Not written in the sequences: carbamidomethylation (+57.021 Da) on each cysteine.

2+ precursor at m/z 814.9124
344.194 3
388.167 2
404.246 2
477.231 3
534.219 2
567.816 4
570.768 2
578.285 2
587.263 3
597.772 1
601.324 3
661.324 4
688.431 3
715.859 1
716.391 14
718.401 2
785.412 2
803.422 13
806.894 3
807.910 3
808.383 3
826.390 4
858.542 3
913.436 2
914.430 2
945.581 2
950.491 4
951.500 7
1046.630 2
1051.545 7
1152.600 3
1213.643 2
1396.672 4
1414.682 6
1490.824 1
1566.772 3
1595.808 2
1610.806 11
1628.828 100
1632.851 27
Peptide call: LTFDTTFSPNTGK(lac)K, favoured, 75%
Matched peaks: b3-18 = 344.194; y3 = 404.246; b4 = 477.231; b5 = 578.285; y5-18 = 601.324; b6-18 = 661.324; y6 = 716.391; y7-18 = 785.412; y7 = 803.422; b7-18 = 808.383; b7 = 826.390; b8 = 913.436; y8 = 950.491; y9 = 1051.545; y10 = 1152.600; y12-18 = 1396.672; y12 = 1414.682

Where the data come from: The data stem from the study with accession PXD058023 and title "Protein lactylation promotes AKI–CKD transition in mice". Source species: Mus musculus. Experimental condition: material: kidney. Protease used: trypsin. Measurements were performed with timsTOF Pro as the instrument. Charge deconvolution was applied to those fragments whose charge was readable.